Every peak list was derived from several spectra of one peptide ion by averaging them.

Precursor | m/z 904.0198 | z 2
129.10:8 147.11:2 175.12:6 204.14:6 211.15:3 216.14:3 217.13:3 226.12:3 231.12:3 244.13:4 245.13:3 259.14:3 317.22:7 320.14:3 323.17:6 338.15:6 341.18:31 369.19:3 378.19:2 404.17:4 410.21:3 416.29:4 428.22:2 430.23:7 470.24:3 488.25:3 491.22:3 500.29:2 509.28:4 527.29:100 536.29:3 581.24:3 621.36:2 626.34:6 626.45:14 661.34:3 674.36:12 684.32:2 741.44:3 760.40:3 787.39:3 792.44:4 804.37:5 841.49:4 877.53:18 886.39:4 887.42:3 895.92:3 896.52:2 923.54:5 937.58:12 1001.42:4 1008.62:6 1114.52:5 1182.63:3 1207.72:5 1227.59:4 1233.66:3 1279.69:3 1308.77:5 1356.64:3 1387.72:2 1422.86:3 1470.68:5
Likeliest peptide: [Acetyl]-SKQLTAQAPVDPIVLGK
Confidence in the match: good
Modified residues: acetylation on the N-terminus | Chemical formula: C81H139N21O25 | Theoretical neutral mass: 1806.0251 Da | Explained intensity: 14% | Bonds covered: 8 of 16 | Source protein: Ribosome maturation factor RimM (rimM, P0A7X6) | Location: 2-18 | Species: Escherichia coli | Stretches of unproven order: S1-L4, A6-Q7, P9-I13
Peak labels: y1 (147.11), y2 (204.14), y3 (317.22), y4 (416.29), y9 (937.58), y10 (1008.62), y12 (1207.72), y13 (1308.77), y1-H2O (129.10)

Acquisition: The specimen is from Escherichia coli. Fragmentation was done with HCD.